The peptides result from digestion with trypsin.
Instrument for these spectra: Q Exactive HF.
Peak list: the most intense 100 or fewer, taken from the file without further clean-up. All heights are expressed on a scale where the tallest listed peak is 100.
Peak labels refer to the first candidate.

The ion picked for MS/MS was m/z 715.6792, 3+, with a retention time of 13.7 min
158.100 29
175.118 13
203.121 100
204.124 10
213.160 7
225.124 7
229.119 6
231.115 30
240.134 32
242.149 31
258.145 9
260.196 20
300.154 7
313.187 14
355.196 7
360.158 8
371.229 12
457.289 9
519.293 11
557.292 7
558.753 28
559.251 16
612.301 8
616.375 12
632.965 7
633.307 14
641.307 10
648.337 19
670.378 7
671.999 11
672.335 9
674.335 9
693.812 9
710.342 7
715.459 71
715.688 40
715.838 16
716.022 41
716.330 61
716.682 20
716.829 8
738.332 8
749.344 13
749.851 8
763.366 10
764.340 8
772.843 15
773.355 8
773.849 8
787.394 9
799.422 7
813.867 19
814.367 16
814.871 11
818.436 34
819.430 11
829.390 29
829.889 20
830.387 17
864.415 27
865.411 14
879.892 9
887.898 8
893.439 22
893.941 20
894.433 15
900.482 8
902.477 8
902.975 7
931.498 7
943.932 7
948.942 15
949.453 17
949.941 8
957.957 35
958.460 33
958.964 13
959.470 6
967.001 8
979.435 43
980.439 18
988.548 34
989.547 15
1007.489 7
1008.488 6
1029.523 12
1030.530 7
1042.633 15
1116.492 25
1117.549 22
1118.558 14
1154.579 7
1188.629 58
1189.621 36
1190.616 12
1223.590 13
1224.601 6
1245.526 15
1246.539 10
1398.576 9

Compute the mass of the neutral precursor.
Mass (neutral) 2144.016 Da, computed as (m/z − 1.00728) × 3.

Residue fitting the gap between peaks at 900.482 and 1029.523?
Measured gap 129.041 versus residue mass 129.043: a match to glutamate (E).

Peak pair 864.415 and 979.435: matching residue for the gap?
They sit 115.020 apart, and that matches aspartate (D) (residue mass 115.027).

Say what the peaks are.
y2 = 260.196 | y4 = 519.293 | y5 = 648.337 | y6 = 763.366 | y7 = 864.415 | y8 = 979.435 | y9 = 1116.492 | y9 2+ = 558.753 | y10 = 1245.526 | y13 2+ = 772.843 | y14 2+ = 829.390 | y15 2+ = 893.439 | y16 2+ = 957.957 | y17 2+ = 1007.489 | y17 3+ = 671.999 | b2 = 231.115 | b3 = 360.158 | b7 = 787.394 | b8 = 900.482 | b9 = 1029.523 | b11 2+ = 641.307 | b13 2+ = 749.344 | b14 2+ = 813.867 | y3-NH3 = 371.229 | y13-NH3 2+ = 764.340 | y16-H2O 2+ = 948.942 | a2 = 203.121 | int(VE) = 229.119 | int(EK-H2O) = 240.134 | int(QI) = 242.149 | int(EK) = 258.145 | int(LDA) = 300.154 | a2 13C = 204.124 | y9 2+ 13C = 559.251 | y17 3+ 13C = 672.335 | b13 2+ 13C = 749.851 | b14 2+ 13C = 814.367 | b14 2+ 13C2 = 814.871 | y14 2+ 13C = 829.889 | y14 2+ 13C2 = 830.387 | y7 13C = 865.411 | y15 2+ 13C = 893.941 | y16 2+ 13C = 958.460 | y16 2+ 13C2 = 958.964 | y16 2+ 13C3 = 959.470 | y8 13C = 980.439 | b9 13C = 1030.530 | y10 13C = 1246.539

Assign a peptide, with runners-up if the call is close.
MVEKLDAIEHDTDEMQIK 0.99